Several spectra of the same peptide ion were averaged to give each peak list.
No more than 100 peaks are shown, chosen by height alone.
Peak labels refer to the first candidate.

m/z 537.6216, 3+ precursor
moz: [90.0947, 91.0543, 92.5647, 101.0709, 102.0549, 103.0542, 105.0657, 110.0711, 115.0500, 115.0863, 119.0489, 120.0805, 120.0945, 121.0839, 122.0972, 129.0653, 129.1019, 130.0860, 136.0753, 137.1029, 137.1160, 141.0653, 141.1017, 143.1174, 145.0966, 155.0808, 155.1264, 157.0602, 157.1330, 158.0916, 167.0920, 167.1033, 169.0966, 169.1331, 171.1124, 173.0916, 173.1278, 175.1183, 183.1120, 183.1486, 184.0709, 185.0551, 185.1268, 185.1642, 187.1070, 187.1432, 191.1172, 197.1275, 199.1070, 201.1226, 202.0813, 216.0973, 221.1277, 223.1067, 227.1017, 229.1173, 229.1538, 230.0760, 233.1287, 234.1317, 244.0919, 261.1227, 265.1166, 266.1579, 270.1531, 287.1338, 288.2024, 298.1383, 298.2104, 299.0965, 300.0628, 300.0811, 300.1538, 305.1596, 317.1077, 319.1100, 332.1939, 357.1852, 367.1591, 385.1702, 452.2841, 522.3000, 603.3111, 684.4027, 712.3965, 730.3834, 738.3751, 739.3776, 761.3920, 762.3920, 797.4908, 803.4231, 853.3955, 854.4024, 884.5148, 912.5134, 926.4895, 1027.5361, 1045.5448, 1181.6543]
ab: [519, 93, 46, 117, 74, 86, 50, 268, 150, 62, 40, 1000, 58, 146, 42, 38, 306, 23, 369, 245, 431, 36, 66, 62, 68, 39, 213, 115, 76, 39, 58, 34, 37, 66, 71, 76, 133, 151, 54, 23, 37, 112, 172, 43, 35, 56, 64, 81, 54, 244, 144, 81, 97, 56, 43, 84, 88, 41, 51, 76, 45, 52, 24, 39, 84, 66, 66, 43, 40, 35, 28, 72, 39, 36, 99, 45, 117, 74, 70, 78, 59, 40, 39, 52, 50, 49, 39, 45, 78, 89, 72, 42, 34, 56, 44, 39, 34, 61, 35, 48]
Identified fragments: [(155.1264, "y1 +K[+8.0142]"), (270.1531, "y2 +D"), (357.1852, "y3 +S"), (730.3834, "y6 +PYL"), (1181.6543, "y10"), (202.0813, "b2 +SN"), (317.1077, "b3 +D"), (137.1160, "y1-18"), (184.0709, "b2-18"), (185.0551, "b2-17"), (299.0965, "b3-18"), (300.0811, "b3-17"), (136.0753, "imm(Y)")]
Proposed peptides:
1. SNDITALR[+10.0083]PYLSDK[+8.0142] - near certain, 99%
Modified residues: a heavy SILAC label on R8 and a heavy SILAC label on K14
Theoretical neutral mass: 1609.8431 Da
Backbone bonds with an ion: 7 of 13
Species: Escherichia coli

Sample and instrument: In terms of species, the sample is from Escherichia coli. The spectra were recorded with HCD fragmentation.